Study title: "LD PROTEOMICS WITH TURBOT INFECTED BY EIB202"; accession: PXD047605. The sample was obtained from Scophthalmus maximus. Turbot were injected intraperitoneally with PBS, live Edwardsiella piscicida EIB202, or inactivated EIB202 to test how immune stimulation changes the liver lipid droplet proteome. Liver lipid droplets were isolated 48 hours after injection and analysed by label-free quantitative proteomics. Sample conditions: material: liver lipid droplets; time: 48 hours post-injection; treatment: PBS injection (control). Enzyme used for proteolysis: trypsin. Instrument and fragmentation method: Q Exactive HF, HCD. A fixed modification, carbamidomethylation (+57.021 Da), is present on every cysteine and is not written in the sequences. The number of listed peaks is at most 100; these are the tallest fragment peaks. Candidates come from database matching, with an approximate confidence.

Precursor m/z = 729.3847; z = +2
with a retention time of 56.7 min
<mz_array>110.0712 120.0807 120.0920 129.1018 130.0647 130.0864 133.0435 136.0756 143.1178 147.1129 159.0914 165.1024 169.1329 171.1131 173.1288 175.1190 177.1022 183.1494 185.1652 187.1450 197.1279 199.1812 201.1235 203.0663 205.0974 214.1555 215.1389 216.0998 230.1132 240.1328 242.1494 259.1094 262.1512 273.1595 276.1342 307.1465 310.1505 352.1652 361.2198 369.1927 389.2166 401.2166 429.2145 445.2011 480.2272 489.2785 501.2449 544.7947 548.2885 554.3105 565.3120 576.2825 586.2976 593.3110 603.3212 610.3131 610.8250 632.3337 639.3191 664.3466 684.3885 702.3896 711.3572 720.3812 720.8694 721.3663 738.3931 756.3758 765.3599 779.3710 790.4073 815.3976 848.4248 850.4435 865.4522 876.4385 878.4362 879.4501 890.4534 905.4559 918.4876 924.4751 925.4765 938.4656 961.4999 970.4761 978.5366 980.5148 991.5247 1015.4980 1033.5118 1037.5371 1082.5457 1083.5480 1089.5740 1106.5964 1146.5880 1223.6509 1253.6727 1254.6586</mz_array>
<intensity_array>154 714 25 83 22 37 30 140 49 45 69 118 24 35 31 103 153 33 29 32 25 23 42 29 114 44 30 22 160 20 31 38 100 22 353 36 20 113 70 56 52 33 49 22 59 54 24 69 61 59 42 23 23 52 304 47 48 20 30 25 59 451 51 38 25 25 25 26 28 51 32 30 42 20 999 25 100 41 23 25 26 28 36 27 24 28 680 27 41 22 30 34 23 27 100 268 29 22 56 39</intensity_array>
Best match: GFFQLYVNQVSR
Reliability: 90%
Elemental formula: C68H100N18O18 | Error: +5.9 ppm | Backbone bonds with an ion: 10 of 11 | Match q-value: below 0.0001 | Order not fixed by the main ion series: G1-F2
Fragment matches:
y(7) 865.4522
F immonium 120.0807
y(8) 978.5366
y(6) 702.3896
internal-FQ 276.1342
y(5) 603.3212
y(9) 1106.5964
a(2) 177.1022
Y immonium 136.0756
b(2) 205.0974
b(3) 352.1652
y(1) 175.1190
y(2) 262.1512
y(9)-NH3 1089.5740
y(3) 361.2198
y(9)-H2O 2+ 544.7947
b(4) 480.2272
y(10) 1253.6727
y(4) 489.2785
b(5) 593.3110
internal-FQL 389.2166
internal-QL-CO 214.1555
a(5) 565.3120
y(7)-NH3 848.4248
p-H2O 2+ 720.3812
internal-QL 242.1494
b(6) 756.3758
p-NH3 2+ iso1 721.3663
p-NH3 2+ 720.8694
y(5)-NH3 586.2976
b(5)-NH3 576.2825